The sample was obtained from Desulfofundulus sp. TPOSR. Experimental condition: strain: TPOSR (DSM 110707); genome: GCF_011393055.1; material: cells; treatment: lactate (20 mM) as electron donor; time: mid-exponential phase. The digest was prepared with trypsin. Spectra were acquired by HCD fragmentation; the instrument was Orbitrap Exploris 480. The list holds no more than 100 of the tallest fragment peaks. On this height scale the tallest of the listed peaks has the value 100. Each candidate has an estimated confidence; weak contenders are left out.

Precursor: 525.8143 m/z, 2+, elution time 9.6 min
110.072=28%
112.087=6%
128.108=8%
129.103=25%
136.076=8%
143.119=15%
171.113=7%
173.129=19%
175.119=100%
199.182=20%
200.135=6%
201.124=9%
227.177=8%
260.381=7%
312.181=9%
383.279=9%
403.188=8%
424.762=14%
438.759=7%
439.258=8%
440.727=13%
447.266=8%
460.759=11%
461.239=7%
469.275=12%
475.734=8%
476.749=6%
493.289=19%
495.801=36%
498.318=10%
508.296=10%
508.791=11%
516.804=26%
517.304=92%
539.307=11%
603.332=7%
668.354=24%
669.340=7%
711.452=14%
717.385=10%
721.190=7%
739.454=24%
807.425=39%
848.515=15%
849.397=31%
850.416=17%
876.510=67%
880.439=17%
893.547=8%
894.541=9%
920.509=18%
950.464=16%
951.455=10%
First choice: IIRENLHR, probability 95%
Elemental formula: C45H79N17O12
Intensity explained: 58%
Observed mass: 1049.614 Da
Order taken from the database: N5-L6
Fragment ions:
m/z 175.119: y1
m/z 312.181: y2
m/z 539.307: y4
m/z 668.354: y5
m/z 469.275: y7++
m/z 227.177: b2
m/z 383.279: b3
m/z 739.454: b6
m/z 876.510: b7
m/z 438.759: b7++
m/z 807.425: y6-NH3
m/z 920.509: y7-NH3
m/z 460.759: y7-NH3++
m/z 199.182: a2
m/z 711.452: a6
m/z 848.515: a7
m/z 516.804: precursor-H2O++
m/z 517.304: precursor-NH3++
m/z 110.072: immonium H
m/z 112.087: immonium R-NH3
m/z 439.258: b7++ iso1